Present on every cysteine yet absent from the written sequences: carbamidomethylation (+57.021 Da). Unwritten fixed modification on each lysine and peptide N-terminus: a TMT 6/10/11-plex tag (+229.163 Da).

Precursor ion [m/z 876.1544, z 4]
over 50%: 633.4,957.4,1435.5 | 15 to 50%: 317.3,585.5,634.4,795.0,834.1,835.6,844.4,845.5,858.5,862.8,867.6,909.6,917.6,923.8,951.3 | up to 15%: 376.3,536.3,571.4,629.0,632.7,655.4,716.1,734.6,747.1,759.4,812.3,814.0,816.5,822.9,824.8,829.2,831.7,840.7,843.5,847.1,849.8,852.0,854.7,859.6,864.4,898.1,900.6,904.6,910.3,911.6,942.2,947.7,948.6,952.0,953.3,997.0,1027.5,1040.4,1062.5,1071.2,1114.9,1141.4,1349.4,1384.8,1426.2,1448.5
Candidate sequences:
1. HSSNSSSGPVSSSSATQSSSSDVDSDATPCK | 99%
Mods: only the fixed ones; Formula: C132[13C]8H227N39[15N]2O61S; Intensity explained: 55%; Residues whose order the peaks leave open: H1-N4, S5-V10, T16-Q17, S21-D26
Fragment matches: y3++ = 317.3; y1 = 376.3; y2 = 536.3; b10++ = 585.5; b11++ = 629.0; y3 = 633.4; y3 M+1 = 634.4; b4 = 655.4; b13++ = 716.1; y4 = 734.6; b14++ = 759.4; b15++ = 795.0; b6-NH3 = 812.3; b17-H2O++ = 900.6; b17++ = 909.6; y16-H2O++ = 948.6; b18++ = 953.3; y16++ = 957.4; b19++ = 997.0; y18-H2O++ = 1027.5; b20++ = 1040.4; b26++ = 1349.4; b27++ = 1384.8; b28-H2O++ = 1426.2; b28++ = 1435.5

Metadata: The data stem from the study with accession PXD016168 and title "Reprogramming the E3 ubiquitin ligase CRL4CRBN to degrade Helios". The sample comes from Homo sapiens. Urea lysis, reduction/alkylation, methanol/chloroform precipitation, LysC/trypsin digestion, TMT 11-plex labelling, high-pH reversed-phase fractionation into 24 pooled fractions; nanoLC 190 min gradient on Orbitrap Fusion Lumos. Sample conditions: run type: fraction series; strain: Jurkat; material: cells; health: T-cell acute lymphoblastic leukemia cell line; time: 4 hours; tmt channels: vehicle (DMSO) x3, ALV1 1 µM, ALV2 1 µM; fraction: 16. The protein sample was treated with trypsin for digestion. MS/MS on Orbitrap Fusion Lumos, fragmentation by CID. Fragment masses are of low resolution, good to about 0.5 m/z.